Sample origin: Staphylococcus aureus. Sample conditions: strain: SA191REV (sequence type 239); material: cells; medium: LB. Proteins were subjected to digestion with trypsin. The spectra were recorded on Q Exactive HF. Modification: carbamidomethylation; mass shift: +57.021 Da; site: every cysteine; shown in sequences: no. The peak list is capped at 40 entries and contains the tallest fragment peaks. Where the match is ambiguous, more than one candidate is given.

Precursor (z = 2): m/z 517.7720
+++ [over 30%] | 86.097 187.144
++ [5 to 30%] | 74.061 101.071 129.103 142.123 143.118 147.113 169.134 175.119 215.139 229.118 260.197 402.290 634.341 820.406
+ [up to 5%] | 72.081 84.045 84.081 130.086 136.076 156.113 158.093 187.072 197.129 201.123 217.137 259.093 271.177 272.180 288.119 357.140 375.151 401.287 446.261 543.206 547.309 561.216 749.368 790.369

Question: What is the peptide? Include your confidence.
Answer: TIADSTGEIK (0.99)

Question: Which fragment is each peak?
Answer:
y_1: 147.113
y_2: 260.197
y_4: 446.261
y_5: 547.309
y_6: 634.341
y_7: 749.368
y_8: 820.406
b_2: 215.139
y_1-H2O: 129.103
y_1-NH3: 130.086
b_2-H2O: 197.129
a_1: 74.061
a_2: 187.144
int(AD): 187.072
int(TGE): 288.119
int(ADST): 375.151
imm E-H2O: 84.045
imm K-NH3: 84.081
imm L/I: 86.097

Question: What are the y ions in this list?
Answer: y1, y2, y4, y5, y6, y7 and y8.

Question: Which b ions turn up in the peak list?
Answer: b2.

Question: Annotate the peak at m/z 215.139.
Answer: The annotation at m/z 215.139 is b_2, which stands for the first 2 residues (TI), charge 1+.